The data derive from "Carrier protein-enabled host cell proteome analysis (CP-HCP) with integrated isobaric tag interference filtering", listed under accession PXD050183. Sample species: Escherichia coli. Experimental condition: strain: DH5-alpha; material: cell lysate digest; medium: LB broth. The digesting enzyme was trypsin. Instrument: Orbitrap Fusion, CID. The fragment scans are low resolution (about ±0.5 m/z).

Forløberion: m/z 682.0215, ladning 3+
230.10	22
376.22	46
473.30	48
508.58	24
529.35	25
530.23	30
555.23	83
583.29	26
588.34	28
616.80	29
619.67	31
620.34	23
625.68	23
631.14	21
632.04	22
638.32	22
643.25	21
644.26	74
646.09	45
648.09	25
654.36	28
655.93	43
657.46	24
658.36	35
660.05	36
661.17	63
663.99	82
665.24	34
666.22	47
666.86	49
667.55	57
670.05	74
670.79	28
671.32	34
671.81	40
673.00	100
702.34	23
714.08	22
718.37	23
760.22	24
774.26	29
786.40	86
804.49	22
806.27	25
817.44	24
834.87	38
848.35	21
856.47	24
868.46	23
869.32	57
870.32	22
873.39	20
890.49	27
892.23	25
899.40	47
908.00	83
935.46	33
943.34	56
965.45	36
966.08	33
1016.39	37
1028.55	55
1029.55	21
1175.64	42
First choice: (+229.16)-VSLEQIEFWQGGEHR
Chance of being right: 99%
Could also be: none
Modifications: a TMT 6/10/11-plex tag on the N-terminus
Elemental formula: C89[13C]4H139N24[15N]O27
Calculated monoisotopic mass: 2043.0377 Da
Mass error: +2.4 ppm
Matched intensity: 26%
Backbone bonds with an ion: 9 of 14
Protein match: Pyridoxine/pyridoxamine 5'-phosphate oxidase (pdxH, Q8X647)
Order not shown by the fragments: V1-L3, W9-Q10, G12-H14
Annotated peaks: 508.58 (y8²⁺); 529.35 (b3); 555.23 (y5); 588.34 (b8²⁺); 658.36 (b4); 774.26 (b11²⁺); 786.40 (b5); 869.32 (y7); 870.32 (y7 isotope); 899.40 (b6); 935.46 (b14²⁺); 1016.39 (y8); 1028.55 (b7); 1029.55 (b7 isotope); 1175.64 (b8)